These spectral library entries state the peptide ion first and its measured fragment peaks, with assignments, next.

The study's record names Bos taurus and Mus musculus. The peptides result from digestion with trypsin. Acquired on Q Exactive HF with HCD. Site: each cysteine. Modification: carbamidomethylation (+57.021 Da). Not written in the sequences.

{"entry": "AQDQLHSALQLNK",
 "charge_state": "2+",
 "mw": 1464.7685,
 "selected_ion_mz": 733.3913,
 "peaks": [[101.0713, 113, "immonium Q"], [110.0714, 120, "immonium H"], [118.2740, 55], [123.2401, 71], [128.6564, 52], [129.1023, 906, "y1-18"], [130.0860, 134, "y1-17"], [133.0430, 92], [136.0757, 97], [147.1126, 268, "y1"], [157.0973, 66], [175.1196, 119], [183.0762, 185, "b2-17"], [200.1037, 465, "b2"], [209.0910, 69], [213.8418, 142], [213.8671, 199], [214.1564, 68], [217.1335, 999], [226.1193, 298], [228.1359, 61], [242.1508, 144], [244.0933, 250], [244.1287, 206, "y2-17"], [245.1282, 371], [261.1561, 533, "y2"], [272.1726, 303], [301.8067, 65], [315.1280, 149, "b3"], [332.1595, 360], [359.2041, 135], [374.2400, 185, "y3"], [443.1878, 90, "b4"], [446.2347, 57], [485.2772, 100, "y4-17"], [502.3024, 80, "y4"], [526.2661, 58], [537.2792, 124], [543.2888, 723], [556.2689, 129, "b5"], [615.3872, 90, "y5"], [633.8447, 95, "y11(2+)"], [645.7698, 72], [646.2664, 100], [650.3671, 128], [654.7767, 285], [657.3303, 180], [665.3239, 113], [672.4127, 76], [686.4161, 107, "y6"], [693.3315, 199, "b6"], [715.3643, 91], [724.8810, 82, "prec-17(2+)"], [762.3358, 80], [765.3921, 110], [766.2652, 117], [773.4504, 341, "y7"], [780.3629, 151, "b7"], [817.3605, 361], [842.5062, 97], [851.3984, 242, "b8"], [892.5033, 87, "y8-18"], [893.4584, 109], [910.5104, 476, "y8"], [911.4914, 79], [964.4845, 339, "b9"], [977.3893, 380], [978.3803, 141], [981.5103, 85], [1023.5922, 135, "y9"], [1064.4224, 963], [1092.5404, 245, "b10"], [1093.5239, 93], [1205.6335, 69, "b11"], [1206.6101, 73], [1211.4908, 368], [1266.6796, 112, "y11"], [1308.5420, 134]]}
Confidence: firm, 99%

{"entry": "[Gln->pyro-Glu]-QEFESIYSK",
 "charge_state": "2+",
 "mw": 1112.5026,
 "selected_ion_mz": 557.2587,
 "peaks": [[84.0447, 53, "a1"], [84.0810, 52, "immonium K-17"], [86.0968, 84, "immonium L/I"], [101.0714, 12, "immonium Q"], [102.0552, 58, "immonium E"], [110.0714, 11], [120.0704, 16], [120.0726, 10], [120.0808, 999, "immonium F"], [129.1020, 109, "y1-18"], [130.0504, 12], [130.0864, 72, "y1-17"], [136.0755, 92, "immonium Y"], [147.1128, 137, "y1"], [167.0818, 17], [173.1291, 27, "internal SI-28"], [185.1645, 15], [186.0908, 12], [195.0760, 50], [199.0716, 32, "internal ES-18"], [201.1232, 44, "internal SI"], [213.0868, 53, "a2"], [216.1336, 70, "y2-18"], [217.0808, 18, "internal ES"], [221.1281, 12], [223.0719, 15, "b2-18"], [223.1074, 16, "internal YS-28"], [229.1184, 11], [231.1134, 21], [234.1445, 322, "y2"], [234.1713, 16], [241.0812, 81, "b2"], [244.1293, 13], [249.1233, 105, "internal EF-28"], [249.1550, 12], [249.1598, 10], [251.1025, 34, "internal YS"], [259.1083, 10, "internal EF-18"], [277.1180, 192, "internal EF"], [277.1505, 15], [288.1997, 11], [294.1454, 10], [312.1558, 36, "internal ESI-18"], [312.9488, 10], [330.1675, 17, "internal ESI"], [342.1452, 20], [346.1395, 83, "internal FES-18"], [360.1551, 31, "a3"], [364.1492, 26, "internal FES"], [364.1900, 23], [379.1978, 26, "y3-18"], [388.1503, 83, "b3"], [397.2072, 310, "y3"], [449.2477, 11], [510.2922, 76, "y4"], [517.1873, 15, "b4"], [539.2576, 15], [579.3110, 15, "y5-18"], [586.2098, 18, "b5-18"], [597.3228, 258, "y5"], [604.2208, 11, "b5"], [690.3483, 12], [708.3543, 84, "y6-18"], [726.3650, 105, "y6"], [727.3587, 14], [873.4377, 25, "y7"]]}
Confidence: firm, 99%